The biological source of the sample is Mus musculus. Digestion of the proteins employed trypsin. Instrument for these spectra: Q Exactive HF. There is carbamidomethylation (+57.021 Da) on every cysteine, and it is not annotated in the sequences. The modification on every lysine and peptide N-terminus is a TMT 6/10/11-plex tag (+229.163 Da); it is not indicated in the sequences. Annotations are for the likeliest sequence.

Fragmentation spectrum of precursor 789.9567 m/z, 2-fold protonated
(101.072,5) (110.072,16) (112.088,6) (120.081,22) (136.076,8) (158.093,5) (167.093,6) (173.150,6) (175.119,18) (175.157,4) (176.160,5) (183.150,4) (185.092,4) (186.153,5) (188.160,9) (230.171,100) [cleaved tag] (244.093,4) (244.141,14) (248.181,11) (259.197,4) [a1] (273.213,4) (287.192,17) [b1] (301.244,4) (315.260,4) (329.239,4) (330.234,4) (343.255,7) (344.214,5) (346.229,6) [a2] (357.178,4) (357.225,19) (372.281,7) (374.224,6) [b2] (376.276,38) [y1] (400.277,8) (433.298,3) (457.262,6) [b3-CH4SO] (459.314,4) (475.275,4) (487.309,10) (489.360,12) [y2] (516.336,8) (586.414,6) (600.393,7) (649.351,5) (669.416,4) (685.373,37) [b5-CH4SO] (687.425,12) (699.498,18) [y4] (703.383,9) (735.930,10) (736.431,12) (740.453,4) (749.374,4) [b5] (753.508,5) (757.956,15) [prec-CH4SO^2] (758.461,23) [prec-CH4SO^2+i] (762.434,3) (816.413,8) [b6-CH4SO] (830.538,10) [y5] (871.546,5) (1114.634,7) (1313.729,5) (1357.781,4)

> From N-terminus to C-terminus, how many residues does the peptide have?
10 residues long.

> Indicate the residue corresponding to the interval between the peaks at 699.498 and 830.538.
Taking the difference yields 131.040, in agreement with methionine (M), residue mass 131.040.

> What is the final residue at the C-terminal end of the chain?
K, that is, lysine.

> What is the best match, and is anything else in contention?
GSM[+15.9949]IDMPLLK (fairly confident)

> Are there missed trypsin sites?
No.

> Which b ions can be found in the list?
b1, b2 and b5.